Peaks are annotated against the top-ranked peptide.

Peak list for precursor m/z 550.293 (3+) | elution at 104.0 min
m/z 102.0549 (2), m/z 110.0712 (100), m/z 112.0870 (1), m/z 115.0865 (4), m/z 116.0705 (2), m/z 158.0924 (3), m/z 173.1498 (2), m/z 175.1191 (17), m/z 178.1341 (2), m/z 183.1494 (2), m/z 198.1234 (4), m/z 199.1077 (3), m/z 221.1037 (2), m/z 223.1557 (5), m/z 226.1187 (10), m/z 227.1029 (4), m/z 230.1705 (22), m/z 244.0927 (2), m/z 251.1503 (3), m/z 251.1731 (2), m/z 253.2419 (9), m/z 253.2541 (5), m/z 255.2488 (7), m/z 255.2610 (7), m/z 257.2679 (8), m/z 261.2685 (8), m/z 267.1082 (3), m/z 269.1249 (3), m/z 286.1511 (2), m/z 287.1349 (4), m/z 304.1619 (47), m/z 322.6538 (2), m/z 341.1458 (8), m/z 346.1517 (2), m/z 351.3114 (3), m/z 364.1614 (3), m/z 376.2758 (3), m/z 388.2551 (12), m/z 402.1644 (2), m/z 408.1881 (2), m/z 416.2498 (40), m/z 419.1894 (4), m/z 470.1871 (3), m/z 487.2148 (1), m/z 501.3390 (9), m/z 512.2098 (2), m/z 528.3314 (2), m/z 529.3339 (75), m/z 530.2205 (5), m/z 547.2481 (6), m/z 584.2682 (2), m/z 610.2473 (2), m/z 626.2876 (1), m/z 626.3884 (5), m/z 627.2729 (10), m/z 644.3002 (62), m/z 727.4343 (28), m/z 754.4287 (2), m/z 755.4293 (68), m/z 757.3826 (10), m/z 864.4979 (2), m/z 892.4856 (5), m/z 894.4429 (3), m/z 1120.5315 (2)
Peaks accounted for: 175.1191 = y1 | 304.1619 = y2 | 419.1894 = y3 | 547.2481 = y4 | 644.3002 = y5 | 322.6538 = y5++ | 757.3826 = y6 | 894.4429 = y7 | 1120.5315 = y9 | 416.2498 = b1 | 529.3339 = b2 | 626.3884 = b3 | 755.4293 = b4 | 892.4856 = b5 | 158.0924 = y1-NH3 | 286.1511 = y2-H2O | 287.1349 = y2-NH3 | 402.1644 = y3-NH3 | 530.2205 = y4-NH3 | 626.2876 = y5-H2O | 627.2729 = y5-NH3 | 388.2551 = a1 | 501.3390 = a2 | 727.4343 = a4 | 864.4979 = a5 | 198.1234 = PQ-CO internal | 199.1077 = PE-CO internal | 223.1557 = HL-CO internal | 226.1187 = PQ internal | 227.1029 = PE internal | 244.0927 = QD internal | 251.1503 = HL internal | 267.1082 = EH internal | 341.1458 = PQD internal | 346.1517 = PEH-H2O internal | 364.1614 = PEH internal | 470.1871 = PQDE internal | 102.0549 = E immonium | 110.0712 = H immonium | 112.0870 = R-NH3 immonium | 230.1705 = whole tag
Top candidate: [TMT6plex]-WLPEHLPQDER
Estimated probability: 99%
Elemental formula: C72[13C]4H114N19[15N]O21
Calculated mass: 1647.8572 Da
Intensity explained: 88%
Taxon: Mytilus galloprovincialis
Precursor neutral mass: 1647.857 Da

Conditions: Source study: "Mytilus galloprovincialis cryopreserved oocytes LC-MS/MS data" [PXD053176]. The analysed material came from Mytilus galloprovincialis. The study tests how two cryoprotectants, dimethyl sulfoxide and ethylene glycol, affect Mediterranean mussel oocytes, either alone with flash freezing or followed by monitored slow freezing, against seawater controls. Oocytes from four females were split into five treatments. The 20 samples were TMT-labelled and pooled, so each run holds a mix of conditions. Experimental condition: material: oocytes; multiplexed conditions: seawater control, DMSO 1.5 M, ethylene glycol 1.5 M, each cryoprotectant with flash freezing or monitored slow freezing; fraction: 4. Proteolytic enzyme: trypsin. Tandem mass spectra were obtained on LTQ Orbitrap Elite.